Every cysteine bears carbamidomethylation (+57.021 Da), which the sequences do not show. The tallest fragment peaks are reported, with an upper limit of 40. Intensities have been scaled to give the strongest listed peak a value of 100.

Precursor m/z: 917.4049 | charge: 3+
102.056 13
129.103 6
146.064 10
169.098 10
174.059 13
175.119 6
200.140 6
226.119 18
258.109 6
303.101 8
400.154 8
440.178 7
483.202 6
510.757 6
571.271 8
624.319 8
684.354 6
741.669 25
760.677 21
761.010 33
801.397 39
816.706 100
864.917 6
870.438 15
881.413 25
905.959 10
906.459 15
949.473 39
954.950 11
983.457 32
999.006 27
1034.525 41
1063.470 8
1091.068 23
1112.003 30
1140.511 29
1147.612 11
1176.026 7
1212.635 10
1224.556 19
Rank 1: [+42.0106]-MEPAGPCGFCPAGEVQPARYTCPR (high)
Modifications: acetylation on the N-terminus; Monoisotopic mass: 2749.1869 Da; From protein: Zinc finger HIT domain-containing protein 2 (ZNHIT2, Q9UHR6); Protein positions: 1-24; Residues whose order the peaks leave open: P11-E14, V15-Q16, P17-P23
Explained peaks:
816.706 y22^3
801.397 y14^2
983.457 y17^2
1112.003 y19^2
1140.511 y20^2
881.413 y15^2
1224.556 y22^2
226.119 internal-PAG
102.056 imm(E)
174.059 b1
954.950 y16^2
146.064 a1
400.154 b3
1063.470 y18^2
624.319 y10^2
303.101 b2
1176.026 y21^2
258.109 internal-AGE
175.119 y1
483.202 internal-PAGPC
510.757 y8^2

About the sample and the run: Source organism: Homo sapiens. The sample: strain: K562; material: cytoplasmic fraction; extract: total protein; method: nanoLC-MS/MS Q Exactive Plus, data-dependent. Peptides were generated by digestion with trypsin. Fragmentation mode: HCD.